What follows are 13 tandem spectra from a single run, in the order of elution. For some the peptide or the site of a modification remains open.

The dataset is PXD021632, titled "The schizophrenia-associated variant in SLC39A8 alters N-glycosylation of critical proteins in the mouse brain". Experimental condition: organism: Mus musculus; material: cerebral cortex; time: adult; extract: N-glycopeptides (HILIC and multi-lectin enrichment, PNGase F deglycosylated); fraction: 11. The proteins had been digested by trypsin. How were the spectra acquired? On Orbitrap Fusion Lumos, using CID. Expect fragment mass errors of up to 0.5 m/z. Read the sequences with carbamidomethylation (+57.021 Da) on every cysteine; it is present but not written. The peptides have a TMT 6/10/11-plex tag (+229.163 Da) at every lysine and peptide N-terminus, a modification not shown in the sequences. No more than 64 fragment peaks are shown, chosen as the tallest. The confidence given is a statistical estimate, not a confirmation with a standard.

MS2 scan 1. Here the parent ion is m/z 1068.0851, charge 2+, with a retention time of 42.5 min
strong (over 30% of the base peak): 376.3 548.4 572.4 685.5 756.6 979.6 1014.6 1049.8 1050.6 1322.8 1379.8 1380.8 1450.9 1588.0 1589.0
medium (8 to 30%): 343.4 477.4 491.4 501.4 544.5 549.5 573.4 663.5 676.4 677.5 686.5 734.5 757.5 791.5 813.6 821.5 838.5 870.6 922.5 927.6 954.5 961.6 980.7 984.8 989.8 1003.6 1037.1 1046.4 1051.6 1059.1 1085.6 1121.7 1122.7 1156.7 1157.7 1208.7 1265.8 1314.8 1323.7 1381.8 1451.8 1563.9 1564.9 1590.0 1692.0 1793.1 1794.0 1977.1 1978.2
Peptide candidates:
  LTGALAGGGSAAGTSAN[Deamidated]ATK | confident, 99%
Annotation: [(376.3, "y1"), (477.4, "y2"), (548.4, "y3"), (663.5, "y4"), (734.5, "y5"), (821.5, "y6"), (922.5, "y7"), (979.6, "y8"), (1050.6, "y9"), (1121.7, "y10"), (1208.7, "y11"), (1265.8, "y12"), (1322.8, "y13"), (1379.8, "y14"), (1450.9, "y15"), (1563.9, "y16"), (1692.0, "y18"), (1793.1, "y19"), (343.4, "b1"), (501.4, "b3"), (572.4, "b4"), (685.5, "b5"), (756.6, "b6"), (813.6, "b7"), (870.6, "b8"), (927.6, "b9"), (1014.6, "b10"), (1085.6, "b11"), (1156.7, "b12"), (1314.8, "b14"), (1588.0, "b17"), (961.6, "y8-H2O"), (544.5, "a4"), (1059.1, "parent-H2O^2+"), (549.5, "y3 13C"), (573.4, "b4 13C"), (686.5, "b5 13C"), (757.5, "b6 13C"), (980.7, "y8 13C"), (1051.6, "y9 13C"), (1122.7, "y10 13C"), (1157.7, "b12 13C"), (1323.7, "y13 13C"), (1380.8, "y14 13C"), (1451.8, "y15 13C"), (1564.9, "y16 13C"), (1589.0, "b17 13C"), (1794.0, "y19 13C")]

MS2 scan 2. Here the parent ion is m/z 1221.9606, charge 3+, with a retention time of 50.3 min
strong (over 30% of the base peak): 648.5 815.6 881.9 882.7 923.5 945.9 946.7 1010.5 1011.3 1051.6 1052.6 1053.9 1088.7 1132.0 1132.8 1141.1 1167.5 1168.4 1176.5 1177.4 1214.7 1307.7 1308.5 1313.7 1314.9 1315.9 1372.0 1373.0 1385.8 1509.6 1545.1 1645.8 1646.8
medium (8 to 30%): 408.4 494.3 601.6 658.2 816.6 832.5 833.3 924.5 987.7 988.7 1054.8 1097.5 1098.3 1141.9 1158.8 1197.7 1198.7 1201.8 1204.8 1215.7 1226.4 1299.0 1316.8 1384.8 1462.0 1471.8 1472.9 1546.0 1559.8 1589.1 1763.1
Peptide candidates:
  KIDGDTIIFSNVQESSSAVYQCN[Deamidated]ASNK | probable, 85%
  KIDGDTIIFSNVQESSSAVYQCNASN[Deamidated]K | unlikely, 5%
Annotation for the first candidate: [(648.5, "y4"), (923.5, "y6"), (1051.6, "y7"), (1214.7, "y8"), (1313.7, "y9"), (1384.8, "y10"), (1471.8, "y11"), (1645.8, "y13"), (815.6, "b3"), (408.4, "b3^2+"), (987.7, "b5"), (494.3, "b5^2+"), (1088.7, "b6"), (1201.8, "b7"), (601.6, "b7^2+"), (1314.9, "b8"), (658.2, "b8^2+"), (1462.0, "b9"), (881.9, "b12^2+"), (945.9, "b13^2+"), (1010.5, "b14^2+"), (1053.9, "b15^2+"), (1097.5, "b16^2+"), (1176.5, "b18^2+"), (1307.7, "b20^2+"), (1197.7, "y8-NH3"), (816.6, "b3 13C"), (924.5, "y6 13C"), (1052.6, "y7 13C"), (1215.7, "y8 13C"), (1315.9, "b8 13C"), (1472.9, "y11 13C"), (1646.8, "y13 13C")]

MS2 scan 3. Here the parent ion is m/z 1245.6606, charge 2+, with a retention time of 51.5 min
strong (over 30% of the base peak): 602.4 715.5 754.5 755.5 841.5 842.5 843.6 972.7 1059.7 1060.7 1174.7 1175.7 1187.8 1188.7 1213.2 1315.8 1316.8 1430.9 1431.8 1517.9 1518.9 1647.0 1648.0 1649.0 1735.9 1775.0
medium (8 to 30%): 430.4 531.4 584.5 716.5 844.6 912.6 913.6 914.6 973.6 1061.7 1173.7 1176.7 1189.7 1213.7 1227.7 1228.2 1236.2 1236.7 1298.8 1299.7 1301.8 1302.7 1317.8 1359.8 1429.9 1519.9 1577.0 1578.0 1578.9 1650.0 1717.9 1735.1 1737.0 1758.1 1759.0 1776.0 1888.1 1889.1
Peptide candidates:
  LSTAIQESNEGAFASPIQLQR via the M+1 peak | probable, 95%
Annotation: [(754.5, "y6"), (841.5, "y7"), (912.6, "y8"), (1187.8, "y11"), (1316.8, "y12"), (1430.9, "y13"), (1517.9, "y14"), (1647.0, "y15"), (1775.0, "y16"), (1888.1, "y17"), (430.4, "b2"), (531.4, "b3"), (602.4, "b4"), (715.5, "b5"), (843.6, "b6"), (972.7, "b7"), (1173.7, "b9"), (1302.7, "b10"), (1359.8, "b11"), (1578.0, "b13"), (1735.9, "b15"), (1298.8, "y12-H2O"), (584.5, "b4-H2O"), (1717.9, "b15-H2O"), (1059.7, "y9 or b8"), (1236.2, "parent-H2O^2+"), (716.5, "b5 13C"), (844.6, "b6 13C"), (973.6, "b7 13C"), (1317.8, "y12 13C"), (1431.8, "y13 13C"), (1518.9, "y14 13C"), (1578.9, "b13 13C"), (1737.0, "b15 13C"), (1776.0, "y16 13C"), (1889.1, "y17 13C")]

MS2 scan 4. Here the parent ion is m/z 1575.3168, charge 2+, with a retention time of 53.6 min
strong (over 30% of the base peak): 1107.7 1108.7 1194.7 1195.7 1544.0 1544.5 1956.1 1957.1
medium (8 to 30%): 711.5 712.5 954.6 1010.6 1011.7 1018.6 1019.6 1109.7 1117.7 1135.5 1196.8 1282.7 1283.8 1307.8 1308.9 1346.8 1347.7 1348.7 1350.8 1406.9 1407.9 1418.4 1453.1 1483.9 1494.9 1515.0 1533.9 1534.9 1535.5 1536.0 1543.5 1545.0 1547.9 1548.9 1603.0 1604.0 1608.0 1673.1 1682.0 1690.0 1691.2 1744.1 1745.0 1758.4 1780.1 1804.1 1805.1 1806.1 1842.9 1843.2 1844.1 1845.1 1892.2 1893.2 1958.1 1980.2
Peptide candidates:
  VTINVM[Oxidation]DVNDNSPVVISPPSN[Deamidated]TSFK | likely, 80%
Annotation: [(711.5, "y4"), (1010.6, "y7"), (1107.7, "y8"), (1194.7, "y9"), (1307.8, "y10"), (1406.9, "y11"), (1603.0, "y13"), (1690.0, "y14"), (1804.1, "y15"), (1018.6, "b7"), (1117.7, "b8"), (1346.8, "b10"), (1547.9, "b12"), (1744.1, "b14"), (1956.1, "b16"), (712.5, "y4 13C"), (1108.7, "y8 13C"), (1195.7, "y9 13C"), (1308.9, "y10 13C"), (1347.7, "b10 13C"), (1407.9, "y11 13C"), (1548.9, "b12 13C"), (1604.0, "y13 13C"), (1745.0, "b14 13C"), (1805.1, "y15 13C"), (1957.1, "b16 13C")]

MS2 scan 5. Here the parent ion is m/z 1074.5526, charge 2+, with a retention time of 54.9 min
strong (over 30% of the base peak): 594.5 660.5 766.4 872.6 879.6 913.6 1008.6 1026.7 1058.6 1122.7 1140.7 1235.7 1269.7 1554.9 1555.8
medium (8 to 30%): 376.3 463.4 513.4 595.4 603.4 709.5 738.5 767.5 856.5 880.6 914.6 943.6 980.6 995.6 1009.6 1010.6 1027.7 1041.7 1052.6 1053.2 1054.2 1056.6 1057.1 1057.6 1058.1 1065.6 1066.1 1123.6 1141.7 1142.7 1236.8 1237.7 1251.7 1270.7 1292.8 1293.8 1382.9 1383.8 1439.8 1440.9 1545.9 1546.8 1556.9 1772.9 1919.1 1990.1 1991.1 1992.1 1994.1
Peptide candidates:
  GSTQYLENLGFN[Deamidated]MSK | confident, 99%
Annotation: [(376.3, "y1"), (463.4, "y2"), (594.5, "y3"), (709.5, "y4"), (856.5, "y5"), (913.6, "y6"), (1026.7, "y7"), (1140.7, "y8"), (1269.7, "y9"), (1382.9, "y10"), (1545.9, "y11"), (603.4, "b4"), (766.4, "b5"), (879.6, "b6"), (1008.6, "b7"), (1122.7, "b8"), (1235.7, "b9"), (1292.8, "b10"), (1439.8, "b11"), (1554.9, "b12"), (1772.9, "b14"), (1251.7, "y9-H2O"), (738.5, "a5"), (980.6, "a7"), (1065.6, "parent-H2O^2+"), (595.4, "y3 13C"), (767.5, "b5 13C"), (880.6, "b6 13C"), (914.6, "y6 13C"), (1027.7, "y7 13C"), (1141.7, "y8 13C"), (1236.8, "b9 13C"), (1270.7, "y9 13C"), (1293.8, "b10 13C"), (1383.8, "y10 13C"), (1440.9, "b11 13C"), (1546.8, "y11 13C"), (1555.8, "b12 13C")]

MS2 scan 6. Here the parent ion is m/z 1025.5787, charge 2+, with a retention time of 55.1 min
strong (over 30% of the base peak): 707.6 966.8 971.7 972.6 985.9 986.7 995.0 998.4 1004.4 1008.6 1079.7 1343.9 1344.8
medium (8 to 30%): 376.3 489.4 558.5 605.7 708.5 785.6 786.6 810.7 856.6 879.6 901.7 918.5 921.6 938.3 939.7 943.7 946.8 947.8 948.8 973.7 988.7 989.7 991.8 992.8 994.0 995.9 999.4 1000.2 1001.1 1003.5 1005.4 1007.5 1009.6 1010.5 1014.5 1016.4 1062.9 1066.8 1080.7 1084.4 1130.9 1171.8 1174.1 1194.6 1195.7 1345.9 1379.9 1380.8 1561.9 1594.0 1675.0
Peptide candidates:
  GGITLNAN[Deamidated]LSGDAFLK | confident, 99%
Annotation: [(376.3, "y1"), (489.4, "y2"), (707.6, "y4"), (879.6, "y6"), (966.8, "y7"), (1079.7, "y8"), (1194.6, "y9"), (1379.9, "y11"), (1594.0, "y13"), (558.5, "b4"), (785.6, "b6"), (856.6, "b7"), (971.7, "b8"), (1171.8, "b10"), (1343.9, "b12"), (1561.9, "b14"), (1675.0, "b15"), (943.7, "a8"), (708.5, "y4 13C"), (786.6, "b6 13C"), (972.6, "b8 13C"), (1080.7, "y8 13C"), (1195.7, "y9 13C"), (1344.8, "b12 13C"), (1380.8, "y11 13C")]

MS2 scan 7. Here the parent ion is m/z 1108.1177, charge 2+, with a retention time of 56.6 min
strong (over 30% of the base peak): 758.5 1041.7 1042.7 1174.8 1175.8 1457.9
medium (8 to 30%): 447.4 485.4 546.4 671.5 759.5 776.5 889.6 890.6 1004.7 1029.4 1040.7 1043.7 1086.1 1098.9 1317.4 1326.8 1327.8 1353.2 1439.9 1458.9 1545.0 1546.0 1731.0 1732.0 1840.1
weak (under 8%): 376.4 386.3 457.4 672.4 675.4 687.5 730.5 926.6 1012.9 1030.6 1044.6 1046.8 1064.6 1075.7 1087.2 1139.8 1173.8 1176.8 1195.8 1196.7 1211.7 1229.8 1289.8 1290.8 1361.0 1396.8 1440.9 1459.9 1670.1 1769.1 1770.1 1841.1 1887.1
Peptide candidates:
  VGVWSPADGLN[Deamidated]ITEVAK | confident, 99%
Annotation: [(376.4, "y1"), (447.4, "y2"), (546.4, "y3"), (675.4, "y4"), (776.5, "y5"), (889.6, "y6"), (1004.7, "y7"), (1174.8, "y9"), (1289.8, "y10"), (1457.9, "y12"), (1545.0, "y13"), (1731.0, "y14"), (1887.1, "y16"), (386.3, "b2"), (485.4, "b3"), (671.5, "b4"), (758.5, "b5"), (926.6, "b7"), (1041.7, "b8"), (1211.7, "b10"), (1326.8, "b11"), (1439.9, "b12"), (1670.1, "b14"), (1769.1, "b15"), (1840.1, "b16"), (457.4, "a3"), (730.5, "a5"), (672.4, "b4 13C"), (890.6, "y6 13C"), (1042.7, "b8 13C"), (1175.8, "y9 13C"), (1290.8, "y10 13C"), (1327.8, "b11 13C"), (1458.9, "y12 13C"), (1546.0, "y13 13C"), (1732.0, "y14 13C"), (1770.1, "b15 13C"), (1841.1, "b16 13C")]

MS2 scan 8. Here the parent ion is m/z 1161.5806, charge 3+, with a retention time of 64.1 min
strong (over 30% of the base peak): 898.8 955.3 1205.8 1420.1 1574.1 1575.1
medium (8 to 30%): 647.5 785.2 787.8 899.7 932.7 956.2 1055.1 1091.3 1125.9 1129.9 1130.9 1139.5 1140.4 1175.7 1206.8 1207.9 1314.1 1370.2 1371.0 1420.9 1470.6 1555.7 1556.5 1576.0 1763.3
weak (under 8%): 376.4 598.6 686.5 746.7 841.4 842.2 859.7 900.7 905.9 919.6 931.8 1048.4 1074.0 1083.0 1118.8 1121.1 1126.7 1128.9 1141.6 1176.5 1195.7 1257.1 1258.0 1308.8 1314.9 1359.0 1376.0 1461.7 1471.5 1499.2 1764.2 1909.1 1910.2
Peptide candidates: no confident match

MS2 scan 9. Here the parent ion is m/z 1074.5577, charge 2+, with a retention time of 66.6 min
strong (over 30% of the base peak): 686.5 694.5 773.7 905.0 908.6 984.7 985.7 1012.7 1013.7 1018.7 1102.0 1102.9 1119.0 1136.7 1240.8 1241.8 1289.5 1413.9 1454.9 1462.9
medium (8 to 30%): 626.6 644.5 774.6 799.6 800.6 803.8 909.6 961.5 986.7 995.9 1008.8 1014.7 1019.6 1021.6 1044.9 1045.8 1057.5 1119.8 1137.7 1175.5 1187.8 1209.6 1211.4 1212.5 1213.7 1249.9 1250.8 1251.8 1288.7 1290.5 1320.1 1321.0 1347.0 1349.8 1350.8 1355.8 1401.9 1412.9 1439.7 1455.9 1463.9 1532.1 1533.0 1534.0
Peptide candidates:
  VSYDVDLDNVLPEWVR | confident, 99%
Annotation: [(686.5, "y5"), (799.6, "y6"), (1012.7, "y8"), (1240.8, "y10"), (1355.8, "y11"), (1454.9, "y12"), (694.5, "b4"), (908.6, "b6"), (1021.6, "b7"), (1136.7, "b8"), (1349.8, "b10"), (1462.9, "b11"), (909.6, "b6 13C"), (1013.7, "y8 13C"), (1137.7, "b8 13C"), (1241.8, "y10 13C"), (1350.8, "b10 13C"), (1455.9, "y12 13C"), (1463.9, "b11 13C")]

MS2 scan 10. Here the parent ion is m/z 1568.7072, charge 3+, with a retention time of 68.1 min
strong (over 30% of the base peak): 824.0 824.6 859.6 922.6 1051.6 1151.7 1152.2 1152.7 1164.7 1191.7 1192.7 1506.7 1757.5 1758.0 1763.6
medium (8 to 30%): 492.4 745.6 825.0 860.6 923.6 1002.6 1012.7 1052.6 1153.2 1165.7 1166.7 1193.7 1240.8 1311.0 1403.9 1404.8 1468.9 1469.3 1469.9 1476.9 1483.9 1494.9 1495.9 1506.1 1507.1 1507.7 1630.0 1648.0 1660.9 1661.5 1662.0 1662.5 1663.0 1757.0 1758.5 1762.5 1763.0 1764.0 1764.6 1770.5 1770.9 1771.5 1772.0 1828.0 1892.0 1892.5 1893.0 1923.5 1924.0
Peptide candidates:
  FDEWDELPAGFSNVATFMDTVVGPSDSRPDGCN[Deamidated]N[Deamidated]SSWLPR | possible, 45%
  FDEWDELPAGFSN[Deamidated]VATFMDTVVGPSDSRPDGCN[Deamidated]NSSWLPR | unlikely, 30%
  FDEWDELPAGFSN[Deamidated]VATFMDTVVGPSDSRPDGCNN[Deamidated]SSWLPR | unlikely, 5%
Annotation for the first candidate: [(745.6, "y6"), (860.6, "y7"), (1192.7, "y10"), (1404.8, "y12"), (1648.0, "y14"), (824.6, "y14^2+"), (1002.6, "y18^2+"), (1152.2, "y21^2+"), (1770.9, "y33^2+"), (1892.0, "y35^2+"), (492.4, "b2"), (922.6, "b5"), (1051.6, "b6"), (1164.7, "b7"), (1757.0, "b30^2+"), (923.6, "b5 13C"), (1052.6, "b6 13C"), (1165.7, "b7 13C"), (1193.7, "y10 13C")]

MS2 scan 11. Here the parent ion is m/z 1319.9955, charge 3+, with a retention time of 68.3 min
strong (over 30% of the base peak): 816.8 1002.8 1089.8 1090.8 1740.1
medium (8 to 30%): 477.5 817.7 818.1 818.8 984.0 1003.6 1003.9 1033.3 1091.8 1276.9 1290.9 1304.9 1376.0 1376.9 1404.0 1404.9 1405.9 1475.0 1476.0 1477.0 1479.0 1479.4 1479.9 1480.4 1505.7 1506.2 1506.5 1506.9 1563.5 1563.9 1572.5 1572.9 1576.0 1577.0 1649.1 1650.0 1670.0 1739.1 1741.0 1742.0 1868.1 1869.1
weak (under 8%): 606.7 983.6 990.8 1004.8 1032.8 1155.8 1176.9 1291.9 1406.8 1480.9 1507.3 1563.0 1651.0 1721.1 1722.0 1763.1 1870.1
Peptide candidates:
  SAN[Deamidated]LTCLVSNLATYETLN[Deamidated]ISWASQSGEPLETK | possible, 45%
  SAN[Deamidated]LTCLVSN[Deamidated]LATYETLNISWASQSGEPLETK | unlikely, 20%
  SANLTCLVSN[Deamidated]LATYETLN[Deamidated]ISWASQSGEPLETK | unlikely, 10%
  SAN[Deamidated]LTCLVSNLATYETLNISWASQ[Deamidated]SGEPLETK | unlikely, 10%
Annotation for the first candidate: [(477.5, "y2"), (606.7, "y3"), (816.8, "y5"), (1002.8, "y7"), (1304.9, "y10"), (1376.0, "y11"), (1649.1, "y13"), (990.8, "b7"), (1176.9, "b9"), (1290.9, "b10"), (1404.0, "b11"), (1475.0, "b12"), (1576.0, "b13"), (1739.1, "b14"), (1868.1, "b15"), (1155.8, "b19^2+"), (1479.0, "b25^2+"), (1721.1, "b14-H2O"), (1032.8, "b17-H2O^2+"), (1563.0, "b27-H2O^2+"), (1089.8, "y8 or b8"), (817.7, "y5 13C"), (1291.9, "b10 13C"), (1376.9, "y11 13C"), (1476.0, "b12 13C"), (1577.0, "b13 13C"), (1650.0, "y13 13C"), (1740.1, "b14 13C"), (1869.1, "b15 13C")]

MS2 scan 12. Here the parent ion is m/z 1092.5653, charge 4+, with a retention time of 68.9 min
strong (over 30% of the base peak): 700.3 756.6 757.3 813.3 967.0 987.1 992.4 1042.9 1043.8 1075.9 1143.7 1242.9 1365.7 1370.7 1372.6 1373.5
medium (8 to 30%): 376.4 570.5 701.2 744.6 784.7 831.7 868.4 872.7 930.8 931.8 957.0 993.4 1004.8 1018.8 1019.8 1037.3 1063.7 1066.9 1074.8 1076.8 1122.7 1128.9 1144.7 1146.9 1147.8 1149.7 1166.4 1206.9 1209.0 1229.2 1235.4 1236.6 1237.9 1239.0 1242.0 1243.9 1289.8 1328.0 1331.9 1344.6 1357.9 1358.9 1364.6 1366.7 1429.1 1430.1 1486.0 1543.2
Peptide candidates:
  DIIFLVTDHDLLGTEAWLEAYHDIN[Deamidated]VTGIQSSPLQGR | unlikely, 20%
  DIIFLVTDHDLLGTEAWLEAYHDINVTGIQSSPLQGR via the M+1 peak | unlikely, 20%
Annotation for the first candidate: [(570.5, "y5"), (744.6, "y7"), (872.7, "y8"), (1143.7, "y11"), (1242.9, "y12"), (1357.9, "y13"), (1372.6, "y25^2+"), (1429.1, "y26^2+"), (1543.2, "y28^2+"), (1074.8, "y29^3+"), (831.7, "b5"), (930.8, "b6"), (1146.9, "b8"), (700.3, "b10^2+"), (756.6, "b11^2+"), (813.3, "b12^2+"), (992.4, "b16^2+"), (1242.0, "b20^2+"), (1075.9, "b26^3+"), (1166.4, "b29^3+"), (1209.0, "b30^3+"), (1042.9, "y10 or b25^3+"), (1144.7, "y11 13C"), (1147.8, "b8 13C"), (1243.9, "y12 13C"), (1358.9, "y13 13C")]

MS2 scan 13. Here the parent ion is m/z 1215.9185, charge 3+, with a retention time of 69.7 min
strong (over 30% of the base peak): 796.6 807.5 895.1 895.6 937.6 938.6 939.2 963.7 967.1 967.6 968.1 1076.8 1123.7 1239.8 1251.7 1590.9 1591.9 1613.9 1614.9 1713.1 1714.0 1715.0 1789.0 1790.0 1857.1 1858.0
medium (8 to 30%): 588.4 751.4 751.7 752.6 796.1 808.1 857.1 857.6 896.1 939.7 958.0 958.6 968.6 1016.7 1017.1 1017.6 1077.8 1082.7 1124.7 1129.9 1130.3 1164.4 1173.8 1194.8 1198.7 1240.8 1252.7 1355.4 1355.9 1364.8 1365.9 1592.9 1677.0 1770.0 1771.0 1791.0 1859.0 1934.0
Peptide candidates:
  LTGDAFELYCDVVGSPTPEIQWWYAEVNR via the M+1 peak | likely, 75%
  LTGDAFELYCDVVGSPTPEIQ[Deamidated]WWYAEVNR | unlikely, 5%
Annotation for the first candidate: [(588.4, "y5"), (751.4, "y6"), (937.6, "y7"), (1123.7, "y8"), (1251.7, "y9"), (1364.8, "y10"), (1590.9, "y12"), (796.1, "y12^2+"), (1789.0, "y14"), (895.1, "y14^2+"), (938.6, "y15^2+"), (967.1, "y16^2+"), (1016.7, "y17^2+"), (963.7, "b7"), (1239.8, "b9"), (1613.9, "b12"), (1713.1, "b13"), (857.1, "b13^2+"), (1770.0, "b14"), (1857.1, "b15"), (1194.8, "y20-H2O^2+"), (1076.8, "b8 or b18^2+"), (1124.7, "y8 13C"), (1240.8, "b9 13C"), (1252.7, "y9 13C"), (1365.9, "y10 13C"), (1591.9, "y12 13C"), (1614.9, "b12 13C"), (1714.0, "b13 13C"), (1771.0, "b14 13C"), (1790.0, "y14 13C"), (1858.0, "b15 13C")]